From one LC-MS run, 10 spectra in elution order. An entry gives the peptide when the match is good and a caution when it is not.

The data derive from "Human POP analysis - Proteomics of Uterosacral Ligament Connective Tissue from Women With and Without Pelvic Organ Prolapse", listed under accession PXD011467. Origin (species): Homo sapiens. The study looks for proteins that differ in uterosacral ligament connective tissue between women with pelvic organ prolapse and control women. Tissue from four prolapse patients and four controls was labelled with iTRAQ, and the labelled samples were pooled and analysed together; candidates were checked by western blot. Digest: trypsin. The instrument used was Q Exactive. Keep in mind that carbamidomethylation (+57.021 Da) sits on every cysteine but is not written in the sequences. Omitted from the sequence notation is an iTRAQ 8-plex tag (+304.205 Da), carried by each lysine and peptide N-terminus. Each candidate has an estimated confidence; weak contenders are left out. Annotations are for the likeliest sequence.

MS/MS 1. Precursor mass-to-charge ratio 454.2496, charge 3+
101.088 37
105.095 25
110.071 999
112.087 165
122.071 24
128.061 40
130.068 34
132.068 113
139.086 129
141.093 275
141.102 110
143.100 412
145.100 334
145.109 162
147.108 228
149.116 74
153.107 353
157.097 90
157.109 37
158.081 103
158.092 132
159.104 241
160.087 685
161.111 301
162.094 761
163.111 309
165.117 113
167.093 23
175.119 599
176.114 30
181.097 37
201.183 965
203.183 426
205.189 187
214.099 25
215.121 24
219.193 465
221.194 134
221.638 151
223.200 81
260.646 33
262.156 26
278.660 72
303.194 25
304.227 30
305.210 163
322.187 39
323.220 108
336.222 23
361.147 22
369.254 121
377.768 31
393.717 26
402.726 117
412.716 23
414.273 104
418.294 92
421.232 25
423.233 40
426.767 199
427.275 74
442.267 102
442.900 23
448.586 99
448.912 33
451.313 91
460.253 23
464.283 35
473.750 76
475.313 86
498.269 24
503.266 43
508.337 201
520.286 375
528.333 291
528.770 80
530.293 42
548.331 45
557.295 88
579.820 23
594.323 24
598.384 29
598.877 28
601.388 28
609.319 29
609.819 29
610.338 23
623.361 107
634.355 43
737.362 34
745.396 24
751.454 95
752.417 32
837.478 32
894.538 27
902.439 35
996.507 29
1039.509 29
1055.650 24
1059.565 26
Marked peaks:
y1 +R 175.119
y2 +F 322.187
y3 +T 423.233
y4 +P 520.286
y4++ 260.646
y6++ +QR 402.726
b1 +H 442.267
b1++ 221.638
b2 +N(deam) 557.295
b4++ +QR 421.232
y1-H2O 157.109
y1-NH3 158.092
y4-NH3 503.266
y6-H2O++ 393.717
y7-NH3 902.439
b4-NH3++ 412.716
a1 414.273
immonium H 110.071
immonium R-NH3 112.087
cleaved tag 305.210
Top hit: HN(deam)QRPTFR (probable, 90%); else HNQ(deam)RPTFR (unlikely, 10%)
Mass error: -3.3 ppm
Source protein: Filamin-A (FLNA, P21333)
Residues: 93-100

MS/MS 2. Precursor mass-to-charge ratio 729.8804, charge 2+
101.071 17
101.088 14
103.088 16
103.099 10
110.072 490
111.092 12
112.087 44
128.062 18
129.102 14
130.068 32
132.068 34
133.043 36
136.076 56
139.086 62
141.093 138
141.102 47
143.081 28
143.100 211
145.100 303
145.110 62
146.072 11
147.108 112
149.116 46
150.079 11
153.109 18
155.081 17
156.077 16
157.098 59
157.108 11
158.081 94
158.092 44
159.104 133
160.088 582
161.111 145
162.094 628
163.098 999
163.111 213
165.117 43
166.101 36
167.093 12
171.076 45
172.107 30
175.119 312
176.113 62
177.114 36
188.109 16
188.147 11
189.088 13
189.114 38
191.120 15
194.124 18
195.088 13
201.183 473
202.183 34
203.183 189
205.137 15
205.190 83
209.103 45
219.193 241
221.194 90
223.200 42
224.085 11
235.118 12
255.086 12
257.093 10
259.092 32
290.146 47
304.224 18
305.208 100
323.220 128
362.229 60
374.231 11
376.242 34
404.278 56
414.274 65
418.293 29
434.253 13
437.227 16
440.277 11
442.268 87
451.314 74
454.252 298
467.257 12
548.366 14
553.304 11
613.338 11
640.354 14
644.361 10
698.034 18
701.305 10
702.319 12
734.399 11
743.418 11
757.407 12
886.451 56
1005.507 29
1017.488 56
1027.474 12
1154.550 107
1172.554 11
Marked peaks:
y1 +R 175.119
y4 +HAA 454.252
y8 886.451
y9 +M 1017.488
b1 +H 442.268
b4 +MGL 743.418
b6 +FD 1005.507
y1-H2O 157.108
y1-NH3 158.092
y4-NH3 437.227
a1 414.274
immonium H 110.072
immonium R-NH3 112.087
Top hit: HMGLFDHAAR (possible, 60%)

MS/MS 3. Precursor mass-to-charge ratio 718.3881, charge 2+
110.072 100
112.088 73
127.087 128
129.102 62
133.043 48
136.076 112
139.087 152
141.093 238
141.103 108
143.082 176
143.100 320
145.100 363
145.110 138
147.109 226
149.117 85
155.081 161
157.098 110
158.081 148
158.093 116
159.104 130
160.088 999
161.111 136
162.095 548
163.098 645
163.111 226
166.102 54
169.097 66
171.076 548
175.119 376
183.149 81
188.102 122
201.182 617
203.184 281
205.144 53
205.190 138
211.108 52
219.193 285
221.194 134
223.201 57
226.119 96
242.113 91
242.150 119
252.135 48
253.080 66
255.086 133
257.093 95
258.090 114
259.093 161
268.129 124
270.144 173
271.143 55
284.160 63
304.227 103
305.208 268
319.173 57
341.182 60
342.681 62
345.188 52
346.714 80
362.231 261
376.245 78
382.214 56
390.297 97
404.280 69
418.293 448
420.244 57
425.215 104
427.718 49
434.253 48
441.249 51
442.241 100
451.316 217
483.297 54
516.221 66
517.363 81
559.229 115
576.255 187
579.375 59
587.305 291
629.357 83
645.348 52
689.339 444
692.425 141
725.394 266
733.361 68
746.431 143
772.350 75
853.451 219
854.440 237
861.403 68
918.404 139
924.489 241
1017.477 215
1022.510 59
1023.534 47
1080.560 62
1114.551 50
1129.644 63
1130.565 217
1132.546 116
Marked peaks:
y1 +R 175.119
y3 +SG 319.173
y5 +PC 576.255
y6 +I 689.339
y8 +GD 861.403
y9 +G 918.404
y10 +V 1017.477
b1 +L 418.293
b2 +V 517.363
b5 +GGD 746.431
y1-NH3 158.093
y5-NH3 559.229
a1 390.297
immonium R-NH3 112.088
immonium C(cam) 133.043
Top hit: LVGGDIPCSGR via the M+1 peak (confident, 99%)
Source protein: Scavenger receptor cysteine-rich type 1 protein M130 (CD163, Q86VB7)
Residues: 480-490

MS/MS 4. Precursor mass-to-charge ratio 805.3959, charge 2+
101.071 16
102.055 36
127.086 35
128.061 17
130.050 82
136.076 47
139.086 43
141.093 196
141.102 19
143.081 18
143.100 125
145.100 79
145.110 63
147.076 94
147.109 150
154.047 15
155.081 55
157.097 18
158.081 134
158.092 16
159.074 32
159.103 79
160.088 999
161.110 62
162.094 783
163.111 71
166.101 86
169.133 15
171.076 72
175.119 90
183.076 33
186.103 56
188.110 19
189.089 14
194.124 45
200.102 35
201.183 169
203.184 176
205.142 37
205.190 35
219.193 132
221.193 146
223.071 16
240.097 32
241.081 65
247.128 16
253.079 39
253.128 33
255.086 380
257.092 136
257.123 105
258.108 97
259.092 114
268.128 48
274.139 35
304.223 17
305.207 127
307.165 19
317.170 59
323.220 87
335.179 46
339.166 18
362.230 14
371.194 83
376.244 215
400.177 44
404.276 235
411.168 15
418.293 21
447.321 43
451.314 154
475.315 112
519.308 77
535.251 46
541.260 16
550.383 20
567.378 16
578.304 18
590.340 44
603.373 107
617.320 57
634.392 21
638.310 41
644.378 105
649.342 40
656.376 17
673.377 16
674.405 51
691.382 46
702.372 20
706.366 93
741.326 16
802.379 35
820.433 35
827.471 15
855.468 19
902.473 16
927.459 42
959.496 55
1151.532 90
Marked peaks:
y1 +Q 147.076
b1 +V 404.276
b2 +D 519.308
b3 +A 590.340
b4 +T 691.382
b5 +E 820.433
b8 +ESD 1151.532
y1-NH3 130.050
y2-H2O 257.123
y2-NH3 258.108
b4-H2O 673.377
immonium Q 101.071
immonium E 102.055
Top hit: VDATEESDLAQQ (likely, 80%)

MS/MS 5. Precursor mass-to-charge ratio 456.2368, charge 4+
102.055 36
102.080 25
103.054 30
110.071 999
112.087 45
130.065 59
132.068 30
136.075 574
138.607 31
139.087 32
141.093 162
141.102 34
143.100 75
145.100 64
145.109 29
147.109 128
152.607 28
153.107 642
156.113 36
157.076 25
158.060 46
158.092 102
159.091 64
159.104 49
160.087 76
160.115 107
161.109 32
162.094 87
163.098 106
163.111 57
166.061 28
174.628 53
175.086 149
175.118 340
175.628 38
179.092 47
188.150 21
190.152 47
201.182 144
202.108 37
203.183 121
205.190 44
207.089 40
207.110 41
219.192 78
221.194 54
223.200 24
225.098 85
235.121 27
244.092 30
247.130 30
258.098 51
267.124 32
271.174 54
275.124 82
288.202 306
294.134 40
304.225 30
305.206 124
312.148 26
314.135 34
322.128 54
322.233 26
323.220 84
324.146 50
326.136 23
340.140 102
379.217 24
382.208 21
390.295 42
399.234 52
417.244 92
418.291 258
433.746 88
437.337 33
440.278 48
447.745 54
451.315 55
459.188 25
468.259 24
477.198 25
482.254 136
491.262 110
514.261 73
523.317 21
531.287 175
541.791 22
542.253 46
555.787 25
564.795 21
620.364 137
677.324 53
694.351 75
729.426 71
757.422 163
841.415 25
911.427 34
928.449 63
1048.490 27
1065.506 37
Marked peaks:
y1 +R 175.118
y2 +L 288.202
y3 +E 417.244
y4 +N 531.287
y5 +Y 694.351
y6 +F 841.415
y7 +S 928.449
y8 +H 1065.506
b1 +I 418.291
b2 +W(ox) 620.364
b3 +H 757.422
b3++ 379.217
b4++ +H 447.745
b5++ +S 491.262
b6++ +F 564.795
y1-NH3 158.092
y2-NH3 271.174
y3-H2O 399.234
y4-NH3 514.261
y5-NH3 677.324
y7-NH3 911.427
y8-NH3 1048.490
b5-H2O++ 482.254
b6-H2O++ 555.787
a1 390.295
a3 729.426
internal HS-H2O 207.089
internal HS 225.098
internal NE 244.092
internal HH-CO 247.130
internal HH 275.124
internal W(ox)H 340.140
internal W(ox)HH 477.198
immonium E 102.055
immonium H 110.071
immonium R-NH3 112.087
immonium Y 136.075
immonium W 159.091
Top hit: IW(ox)HHSFYNELR (likely, 75%)

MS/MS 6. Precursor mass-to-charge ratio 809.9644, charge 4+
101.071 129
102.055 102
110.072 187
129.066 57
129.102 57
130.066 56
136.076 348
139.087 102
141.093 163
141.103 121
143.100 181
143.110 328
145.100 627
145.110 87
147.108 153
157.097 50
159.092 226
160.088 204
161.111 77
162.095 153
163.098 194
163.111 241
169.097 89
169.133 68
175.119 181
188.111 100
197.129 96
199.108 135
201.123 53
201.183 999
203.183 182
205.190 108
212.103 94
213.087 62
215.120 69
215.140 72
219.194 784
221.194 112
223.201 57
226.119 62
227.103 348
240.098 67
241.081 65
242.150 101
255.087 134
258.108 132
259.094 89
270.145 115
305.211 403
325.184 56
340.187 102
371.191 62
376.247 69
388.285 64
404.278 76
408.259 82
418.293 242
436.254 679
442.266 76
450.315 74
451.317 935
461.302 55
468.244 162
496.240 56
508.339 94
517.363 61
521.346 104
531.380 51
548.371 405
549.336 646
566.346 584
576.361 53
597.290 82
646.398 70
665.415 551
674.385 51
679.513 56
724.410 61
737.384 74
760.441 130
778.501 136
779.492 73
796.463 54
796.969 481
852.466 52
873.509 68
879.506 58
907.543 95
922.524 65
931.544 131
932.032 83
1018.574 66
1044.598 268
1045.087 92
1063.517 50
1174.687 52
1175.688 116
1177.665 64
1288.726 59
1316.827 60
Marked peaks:
y1 +K 451.317
y2 +D 566.346
y3 +V 665.415
y4 +I 778.501
y5 +E 907.543
b1 +M 436.254
b2 +I 549.336
b3 +P 646.398
b5 +GG 760.441
b6 +L 873.509
b10++ 796.969
b13++ +PAT 931.544
b15++ +PE 1044.598
y6-NH3 1018.574
b13-H2O++ 922.524
a1 408.259
a2 521.346
internal PGG 212.103
internal PAT 270.145
internal PEI 340.187
internal EIQ 371.191
internal PEIQ 468.244
internal PATPE 496.240
internal PEIQE 597.290
immonium Q 101.071
immonium E 102.055
Top hit: MIPGGLSEAKPATPEIQEIVDK via the M+1 peak (confident, 98%)
Source protein: Cystatin-A (CSTA, P01040)
Residues: 1-22

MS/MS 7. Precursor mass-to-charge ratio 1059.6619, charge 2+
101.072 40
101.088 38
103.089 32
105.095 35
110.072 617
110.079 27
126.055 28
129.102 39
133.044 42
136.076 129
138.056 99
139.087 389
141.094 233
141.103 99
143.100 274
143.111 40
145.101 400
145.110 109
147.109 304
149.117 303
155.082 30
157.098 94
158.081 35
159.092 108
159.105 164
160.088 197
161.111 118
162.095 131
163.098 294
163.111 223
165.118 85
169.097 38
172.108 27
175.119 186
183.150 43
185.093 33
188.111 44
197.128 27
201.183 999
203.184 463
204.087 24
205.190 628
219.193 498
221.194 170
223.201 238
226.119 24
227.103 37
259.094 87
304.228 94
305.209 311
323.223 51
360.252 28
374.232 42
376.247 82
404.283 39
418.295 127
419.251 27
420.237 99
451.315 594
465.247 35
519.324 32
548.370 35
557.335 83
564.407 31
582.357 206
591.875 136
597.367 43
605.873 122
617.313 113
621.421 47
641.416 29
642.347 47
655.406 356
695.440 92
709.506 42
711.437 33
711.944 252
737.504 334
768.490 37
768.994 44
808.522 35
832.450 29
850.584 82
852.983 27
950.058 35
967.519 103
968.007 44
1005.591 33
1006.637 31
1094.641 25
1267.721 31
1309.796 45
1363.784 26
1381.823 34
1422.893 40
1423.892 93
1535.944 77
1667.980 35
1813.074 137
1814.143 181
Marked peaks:
y1 +K 451.315
y2 +M 582.357
y3 +L 695.440
y4 +L 808.522
y8 1267.721
b1 +K 737.504
b2 +L 850.584
b5++ +SSW 605.873
b6 +V 1309.796
b6++ 655.406
b7 +L 1422.893
b7++ 711.944
b8 +L 1535.944
b8++ 768.490
y9-NH3 1363.784
b4-H2O 1006.637
b5-NH3++ 597.367
a1 709.506
immonium W 159.092
cleaved tag 305.209
b8++ iso1 768.994
b7 iso1 1423.892
Top hit: KLSSWVLLMK via the M+1 peak (confident, 99%)
Source protein: Alpha-1-antitrypsin (SERPINA1, P01009)
Residues: 258-267

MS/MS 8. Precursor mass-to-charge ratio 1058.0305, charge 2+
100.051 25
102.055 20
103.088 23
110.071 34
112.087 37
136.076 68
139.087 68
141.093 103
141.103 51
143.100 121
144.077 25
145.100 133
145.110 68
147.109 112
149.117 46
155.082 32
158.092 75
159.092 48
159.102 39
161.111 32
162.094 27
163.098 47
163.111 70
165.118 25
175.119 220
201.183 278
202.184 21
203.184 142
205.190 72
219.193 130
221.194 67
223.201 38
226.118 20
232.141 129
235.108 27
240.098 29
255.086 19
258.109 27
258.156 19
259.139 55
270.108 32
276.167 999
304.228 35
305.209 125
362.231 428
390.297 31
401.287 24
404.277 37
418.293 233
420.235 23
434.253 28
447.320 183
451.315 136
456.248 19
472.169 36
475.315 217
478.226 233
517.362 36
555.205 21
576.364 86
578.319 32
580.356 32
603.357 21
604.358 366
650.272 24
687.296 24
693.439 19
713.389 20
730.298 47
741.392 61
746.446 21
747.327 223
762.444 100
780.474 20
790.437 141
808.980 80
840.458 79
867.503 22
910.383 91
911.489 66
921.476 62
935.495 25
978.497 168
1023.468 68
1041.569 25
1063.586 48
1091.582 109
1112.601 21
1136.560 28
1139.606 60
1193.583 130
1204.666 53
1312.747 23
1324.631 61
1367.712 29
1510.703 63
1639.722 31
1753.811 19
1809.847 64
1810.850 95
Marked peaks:
y1 +R 175.119
y2 +T 276.167
y4 +SD 478.226
y6 +GD 650.272
y7 +P 747.327
y8 +Y 910.383
y9 +I 1023.468
y10 +I 1136.560
y11 +G 1193.583
y12 +M 1324.631
y13 +W 1510.703
y14 +E 1639.722
b1 +G 362.231
b2 +L 475.315
b3 +E 604.358
b4 +W 790.437
b5 +M 921.476
b6 +G 978.497
b7 +I 1091.582
b8 +I 1204.666
b9 +Y 1367.712
y1-NH3 158.092
y2-H2O 258.156
y2-NH3 259.139
y7-NH3 730.298
a2 447.320
a3 576.364
a4 762.444
a7 1063.586
internal PG 155.082
internal PGD 270.108
internal PGDSD 472.169
immonium E 102.055
immonium R-NH3 112.087
immonium Y 136.076
immonium W 159.092
Top hit: GLEWMGIIYPGDSDTR via the M+1 peak (confident, 99%)
Source protein: Immunoglobulin heavy variable 5-51 (IGHV5-51, A0A0C4DH38)
Residues: 63-78

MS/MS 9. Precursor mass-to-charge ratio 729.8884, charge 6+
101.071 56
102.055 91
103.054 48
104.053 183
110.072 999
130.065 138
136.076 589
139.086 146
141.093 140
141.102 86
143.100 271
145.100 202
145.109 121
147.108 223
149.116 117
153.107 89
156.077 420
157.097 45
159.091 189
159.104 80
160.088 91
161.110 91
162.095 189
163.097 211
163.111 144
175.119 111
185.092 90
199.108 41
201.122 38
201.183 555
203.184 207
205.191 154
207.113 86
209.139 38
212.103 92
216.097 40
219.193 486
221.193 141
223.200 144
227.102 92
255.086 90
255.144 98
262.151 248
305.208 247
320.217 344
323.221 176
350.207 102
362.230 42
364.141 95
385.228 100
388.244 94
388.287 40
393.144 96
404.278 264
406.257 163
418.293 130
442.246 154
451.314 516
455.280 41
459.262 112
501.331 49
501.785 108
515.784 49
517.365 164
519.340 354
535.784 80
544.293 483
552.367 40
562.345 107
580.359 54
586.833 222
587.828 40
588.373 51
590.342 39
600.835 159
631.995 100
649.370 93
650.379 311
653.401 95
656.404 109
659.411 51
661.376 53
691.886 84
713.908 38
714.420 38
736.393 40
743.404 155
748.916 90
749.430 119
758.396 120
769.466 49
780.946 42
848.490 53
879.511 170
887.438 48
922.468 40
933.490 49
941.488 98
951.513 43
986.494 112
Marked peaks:
y1 +K 451.314
y2 +T 552.367
y3 +T 653.401
y5 +PE 879.511
y6++ +K 656.404
y7++ +D 713.908
y8++ +A 749.430
b1 +T 406.257
b2 +L 519.340
b3 +M 650.379
b6 +FGS 941.488
b2-H2O 501.331
immonium E 102.055
immonium M 104.053
immonium Y 136.076
immonium W 159.091
cleaved tag 305.208
Top hit: TLMFGSYLDDEKNWGLSFYADKPETTK via the M+1 peak (likely, 75%); else TLMFGSYLDDEKN(deam)WGLSFYADKPETTK (unlikely, 15%)
Source protein: Alpha-1-acid glycoprotein 2 (ORM2, P19652)
Residues: 127-153

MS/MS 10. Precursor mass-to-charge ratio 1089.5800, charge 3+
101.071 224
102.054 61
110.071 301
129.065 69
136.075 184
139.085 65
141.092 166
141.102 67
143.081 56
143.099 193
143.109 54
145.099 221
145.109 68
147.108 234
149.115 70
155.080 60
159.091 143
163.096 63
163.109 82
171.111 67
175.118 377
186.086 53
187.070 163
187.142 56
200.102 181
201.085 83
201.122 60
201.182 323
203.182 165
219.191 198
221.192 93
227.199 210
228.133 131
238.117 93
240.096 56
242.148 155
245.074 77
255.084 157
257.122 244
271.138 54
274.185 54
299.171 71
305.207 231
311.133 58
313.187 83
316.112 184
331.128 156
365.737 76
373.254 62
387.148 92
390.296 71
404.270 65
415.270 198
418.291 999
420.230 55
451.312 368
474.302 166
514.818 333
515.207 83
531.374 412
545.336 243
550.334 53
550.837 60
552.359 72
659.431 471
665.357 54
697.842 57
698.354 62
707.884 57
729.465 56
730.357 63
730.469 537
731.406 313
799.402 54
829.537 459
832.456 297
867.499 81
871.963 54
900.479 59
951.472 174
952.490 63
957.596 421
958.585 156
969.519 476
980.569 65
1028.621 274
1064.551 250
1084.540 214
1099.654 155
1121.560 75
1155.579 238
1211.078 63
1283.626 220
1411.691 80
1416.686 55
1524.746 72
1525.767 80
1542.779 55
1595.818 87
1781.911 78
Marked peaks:
y1 +R 175.118
y2 +V 274.185
y3 +V 373.254
y4 +T 474.302
y5 +A 545.336
y6 +W 731.406
y7 +T 832.456
y8 +H 969.519
y9 +D 1084.540
y10 +A 1155.579
y11 +Q 1283.626
y12 +Q 1411.691
y14 +AL 1595.818
b1 +I 418.291
b2 +L 531.374
b3 +Q 659.431
b4 +A 730.469
b5 +V 829.537
b6 +Q 957.596
b7 +A 1028.621
b8 +A 1099.654
y8-NH3 952.490
y12-NH3++ 697.842
a1 390.296
internal AG 129.065
internal AA 143.081
internal AV 171.111
internal GQ 186.086
internal DA 187.070
internal QA 200.102
internal AE 201.085
internal TV 201.122
internal VQ 228.133
internal LQ 242.148
internal ED 245.074
internal QQ 257.122
internal QAA 271.138
internal QAV 299.171
internal LQA 313.187
internal AED 316.112
internal AAED 387.148
immonium Q 101.071
immonium E 102.054
immonium H 110.071
immonium W 159.091
cleaved tag 305.207
Top hit: ILQAVQAAEDAAGQALQQADHTWATVVR via the M+1 peak (probable, 95%)
Source protein: Laminin subunit alpha-5 (LAMA5, O15230)
Residues: 2528-2555